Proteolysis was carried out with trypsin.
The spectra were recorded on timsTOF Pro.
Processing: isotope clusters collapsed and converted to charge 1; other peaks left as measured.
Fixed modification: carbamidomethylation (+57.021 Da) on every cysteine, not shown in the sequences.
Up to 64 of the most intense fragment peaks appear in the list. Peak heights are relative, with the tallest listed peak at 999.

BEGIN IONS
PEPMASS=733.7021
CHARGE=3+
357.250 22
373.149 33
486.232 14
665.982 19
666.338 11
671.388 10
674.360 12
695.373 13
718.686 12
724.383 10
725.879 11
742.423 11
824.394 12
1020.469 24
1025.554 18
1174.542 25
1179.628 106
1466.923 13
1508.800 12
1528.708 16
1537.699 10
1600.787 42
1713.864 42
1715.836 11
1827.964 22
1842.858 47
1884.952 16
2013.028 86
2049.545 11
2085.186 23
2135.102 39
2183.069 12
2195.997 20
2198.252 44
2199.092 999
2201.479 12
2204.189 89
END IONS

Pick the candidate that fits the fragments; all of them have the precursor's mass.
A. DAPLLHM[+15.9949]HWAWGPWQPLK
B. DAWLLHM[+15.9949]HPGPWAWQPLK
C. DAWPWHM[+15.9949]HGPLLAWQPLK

B.

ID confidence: 99%
Annotation:
precursor: 2199.092
y10: 1179.628
y16: 2013.028
b15: 1842.858
y13: 1600.787
y14: 1713.864
b3: 373.149
b10: 1174.542
b8: 1020.469
y3: 357.250
y8: 1025.554
b13: 1528.708
b4: 486.232
y6: 742.423
y5: 671.388